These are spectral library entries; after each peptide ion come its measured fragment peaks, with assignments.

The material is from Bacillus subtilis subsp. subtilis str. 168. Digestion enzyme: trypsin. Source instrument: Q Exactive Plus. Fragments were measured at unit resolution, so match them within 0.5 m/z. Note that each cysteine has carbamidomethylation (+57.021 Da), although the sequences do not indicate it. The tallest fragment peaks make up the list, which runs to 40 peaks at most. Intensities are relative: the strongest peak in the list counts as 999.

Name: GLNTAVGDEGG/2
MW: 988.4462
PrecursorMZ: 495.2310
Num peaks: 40
180.29 17
186.76 17
201.17 21
212.80 24
251.14 132
266.23 28
294.68 20
321.18 17
323.10 36
327.44 19
332.19 31
351.18 16
377.16 41 y4
379.24 23
388.59 43
416.30 59
434.05 999 y5
448.74 50
449.39 52
451.33 147
457.13 147 b5
459.25 68
460.49 50
533.37 71 y6
538.29 280 b6-H2O
539.29 46
556.18 785 b6
604.45 30
613.18 56 b7
692.35 17
705.11 24
728.31 17 b8
778.47 88
783.46 21
786.73 17
801.42 32 y9-H2O
802.58 19 y9-H2O iso1
804.34 44
857.64 47
876.70 17
Probability correct: 0.99